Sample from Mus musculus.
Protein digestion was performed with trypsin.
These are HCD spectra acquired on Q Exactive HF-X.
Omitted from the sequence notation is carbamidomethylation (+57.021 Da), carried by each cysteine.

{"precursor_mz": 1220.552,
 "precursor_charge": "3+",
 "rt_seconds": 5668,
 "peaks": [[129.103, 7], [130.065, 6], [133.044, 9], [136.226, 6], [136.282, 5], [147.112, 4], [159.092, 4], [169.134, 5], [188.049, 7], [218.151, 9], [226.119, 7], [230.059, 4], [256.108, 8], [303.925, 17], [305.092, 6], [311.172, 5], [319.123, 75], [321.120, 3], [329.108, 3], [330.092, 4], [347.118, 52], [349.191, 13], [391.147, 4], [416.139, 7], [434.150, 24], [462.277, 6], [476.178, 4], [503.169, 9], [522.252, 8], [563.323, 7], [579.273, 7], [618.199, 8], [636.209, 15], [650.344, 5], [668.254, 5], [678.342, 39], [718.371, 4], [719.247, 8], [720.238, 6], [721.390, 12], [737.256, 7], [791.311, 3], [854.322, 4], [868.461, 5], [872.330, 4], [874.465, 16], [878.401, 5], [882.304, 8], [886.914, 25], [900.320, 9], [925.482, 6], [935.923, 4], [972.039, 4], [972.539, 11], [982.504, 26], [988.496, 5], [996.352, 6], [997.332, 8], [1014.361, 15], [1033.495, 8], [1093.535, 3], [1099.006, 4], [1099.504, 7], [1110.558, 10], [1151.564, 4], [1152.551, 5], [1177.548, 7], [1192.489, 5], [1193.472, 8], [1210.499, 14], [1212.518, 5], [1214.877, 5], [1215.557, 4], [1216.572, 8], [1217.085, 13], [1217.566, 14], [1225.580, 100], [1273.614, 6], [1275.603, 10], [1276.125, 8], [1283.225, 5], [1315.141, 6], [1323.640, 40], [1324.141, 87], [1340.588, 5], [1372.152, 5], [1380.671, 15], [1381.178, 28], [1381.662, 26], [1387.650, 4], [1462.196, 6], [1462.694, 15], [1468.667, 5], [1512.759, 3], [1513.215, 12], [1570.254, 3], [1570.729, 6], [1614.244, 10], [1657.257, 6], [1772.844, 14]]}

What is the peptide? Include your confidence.
1. CWSSDTYNPVPGVMHGVPSSNNYQGGFGTTLMAK [99%]

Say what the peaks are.
147.112 (y1+) | 218.151 (y2+) | 349.191 (y3+) | 462.277 (y4+) | 563.323 (y5+) | 721.390 (y7+) | 868.461 (y8+) | 925.482 (y9+) | 982.504 (y10+) | 1110.558 (y11+) | 1273.614 (y12+) | 1387.650 (y13+) | 1772.844 (y17+) | 886.914 (y17++) | 1033.495 (y20++) | 1099.006 (y21++) | 1225.580 (y24++) | 1323.640 (y26++) | 1380.671 (y27++) | 1462.196 (y28++) | 1570.254 (y30++) | 1657.257 (y32++) | 347.118 (b2+) | 434.150 (b3+) | 636.209 (b5+) | 737.256 (b6+) | 900.320 (b7+) | 1014.361 (b8+) | 1210.499 (b10+) | 129.103 (y1-H2O+) | 1093.535 (y11-NH3+) | 1570.729 (y15-H2O+) | 878.401 (y17-NH3++) | 1216.572 (y24-H2O++) | 1217.085 (y24-NH3++) | 1315.141 (y26-NH3++) | 1372.152 (y27-NH3++) | 329.108 (b2-H2O+) | 416.139 (b3-H2O+) | 503.169 (b4-H2O+) | 618.199 (b5-H2O+) | 719.247 (b6-H2O+) | 882.304 (b7-H2O+) | 996.352 (b8-H2O+) | 997.332 (b8-NH3+) | 1192.489 (b10-H2O+) | 1193.472 (b10-NH3+) | 133.044 (a1+) | 319.123 (a2+) | 872.330 (a7+) | 1214.877 (precursor-NH3+++) | 311.172 (int(NPV)) | 391.147 (int(SSDT)) | 476.178 (int(WSSD)) | 522.252 (int(PGVMH)) | 579.273 (int(PGVMHG)) | 159.092 (imm(W)) | 1099.504 (y21++ isotope) | 1324.141 (y26++ isotope) | 1381.178 (y27++ isotope) | 1462.694 (y28++ isotope)

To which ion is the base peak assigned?
That's y24++ at m/z 1225.580, in other words the last 24 residues (PGVMHGVPSSNNYQGGFGTTLMAK), charge 2+.